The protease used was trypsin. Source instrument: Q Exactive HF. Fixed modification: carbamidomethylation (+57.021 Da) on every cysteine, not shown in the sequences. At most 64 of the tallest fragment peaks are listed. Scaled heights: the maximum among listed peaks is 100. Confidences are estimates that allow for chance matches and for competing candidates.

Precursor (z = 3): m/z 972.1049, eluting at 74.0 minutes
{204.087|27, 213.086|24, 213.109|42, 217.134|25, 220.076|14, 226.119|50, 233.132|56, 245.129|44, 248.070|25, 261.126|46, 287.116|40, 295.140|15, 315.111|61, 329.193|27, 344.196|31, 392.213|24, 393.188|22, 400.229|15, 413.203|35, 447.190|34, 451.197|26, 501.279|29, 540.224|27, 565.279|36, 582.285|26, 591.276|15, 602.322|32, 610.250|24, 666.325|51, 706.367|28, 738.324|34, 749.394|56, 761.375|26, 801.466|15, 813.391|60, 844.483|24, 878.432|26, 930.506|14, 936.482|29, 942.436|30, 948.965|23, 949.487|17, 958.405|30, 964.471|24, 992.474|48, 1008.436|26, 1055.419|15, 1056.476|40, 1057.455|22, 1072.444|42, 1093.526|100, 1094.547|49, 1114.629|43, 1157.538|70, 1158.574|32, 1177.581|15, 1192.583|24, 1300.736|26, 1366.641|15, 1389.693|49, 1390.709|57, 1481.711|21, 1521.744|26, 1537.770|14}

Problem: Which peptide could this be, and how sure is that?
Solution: M(+15.99)LGEYQGYNPTVDSSVTNEFTTAAM(+15.99)R, probability 99%

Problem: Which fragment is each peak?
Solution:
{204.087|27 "n/a", 213.086|24 "n/a", 213.109|42 "n/a", 217.134|25 "n/a", 220.076|14 "n/a", 226.119|50 "n/a", 233.132|56 "a2", 245.129|44 "n/a", 248.070|25 "n/a", 261.126|46 "b2", 287.116|40 "n/a", 295.140|15 "n/a", 315.111|61 "n/a", 329.193|27 "y3-CH4SO", 344.196|31 "n/a", 392.213|24 "n/a", 393.188|22 "y3", 400.229|15 "y4-CH4SO", 413.203|35 "int. PTVD", 447.190|34 "b4", 451.197|26 "n/a", 501.279|29 "y5-CH4SO", 540.224|27 "n/a", 565.279|36 "y5", 582.285|26 "n/a", 591.276|15 "n/a", 602.322|32 "y6-CH4SO", 610.250|24 "b5", 666.325|51 "y6", 706.367|28 "n/a", 738.324|34 "b6", 749.394|56 "y7-CH4SO", 761.375|26 "n/a", 801.466|15 "n/a", 813.391|60 "y7", 844.483|24 "n/a", 878.432|26 "y8-CH4SO", 930.506|14 "n/a", 936.482|29 "n/a", 942.436|30 "y8", 948.965|23 "n/a", 949.487|17 "n/a", 958.405|30 "b8", 964.471|24 "n/a", 992.474|48 "n/a", 1008.436|26 "n/a", 1055.419|15 "b9-NH3", 1056.476|40 "y9", 1057.455|22 "n/a", 1072.444|42 "b9", 1093.526|100 "y10-CH4SO", 1094.547|49 "n/a", 1114.629|43 "n/a", 1157.538|70 "y10", 1158.574|32 "n/a", 1177.581|15 "n/a", 1192.583|24 "n/a", 1300.736|26 "n/a", 1366.641|15 "n/a", 1389.693|49 "n/a", 1390.709|57 "n/a", 1481.711|21 "n/a", 1521.744|26 "n/a", 1537.770|14 "n/a"}

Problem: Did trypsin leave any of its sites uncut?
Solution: None.

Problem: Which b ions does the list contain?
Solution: b2, b4, b5, b6, b8 and b9.